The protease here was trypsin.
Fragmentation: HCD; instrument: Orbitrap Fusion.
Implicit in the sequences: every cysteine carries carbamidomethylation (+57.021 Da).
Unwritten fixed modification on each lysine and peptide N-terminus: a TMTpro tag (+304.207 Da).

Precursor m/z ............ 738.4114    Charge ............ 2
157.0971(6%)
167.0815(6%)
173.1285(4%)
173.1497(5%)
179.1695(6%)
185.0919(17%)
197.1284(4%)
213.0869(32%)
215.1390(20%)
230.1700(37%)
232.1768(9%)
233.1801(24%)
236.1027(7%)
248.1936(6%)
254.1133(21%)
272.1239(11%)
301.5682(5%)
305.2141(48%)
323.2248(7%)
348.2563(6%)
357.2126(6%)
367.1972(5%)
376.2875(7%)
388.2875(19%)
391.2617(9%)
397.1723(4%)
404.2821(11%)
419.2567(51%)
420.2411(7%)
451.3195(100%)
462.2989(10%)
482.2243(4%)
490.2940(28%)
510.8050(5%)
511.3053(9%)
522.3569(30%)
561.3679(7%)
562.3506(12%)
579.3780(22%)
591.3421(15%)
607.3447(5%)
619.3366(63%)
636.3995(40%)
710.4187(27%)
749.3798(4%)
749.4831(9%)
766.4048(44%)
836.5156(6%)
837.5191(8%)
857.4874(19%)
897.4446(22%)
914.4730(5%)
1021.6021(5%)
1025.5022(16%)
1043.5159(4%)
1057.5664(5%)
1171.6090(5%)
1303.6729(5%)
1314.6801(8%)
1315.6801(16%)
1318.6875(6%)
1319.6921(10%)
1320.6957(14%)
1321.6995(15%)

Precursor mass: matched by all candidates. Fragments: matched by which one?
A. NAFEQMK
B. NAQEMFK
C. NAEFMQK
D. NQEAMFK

Answer: C

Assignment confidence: confident, 99%
Assigned peaks: 451.32 -> y1 +K, 579.38 -> y2 +Q, 710.42 -> y3 +M, 857.49 -> y4 +F, 1057.57 -> y6 +AE, 419.26 -> b1 +N, 490.29 -> b2 +A, 619.34 -> b3 +E, 766.40 -> b4 +F, 897.44 -> b5 +M, 1025.50 -> b6 +Q, 561.37 -> y2-H2O, 562.35 -> y2-NH3, 749.38 -> b4-NH3, 391.26 -> a1, 462.30 -> a2, 591.34 -> a3, 305.21 -> tag ion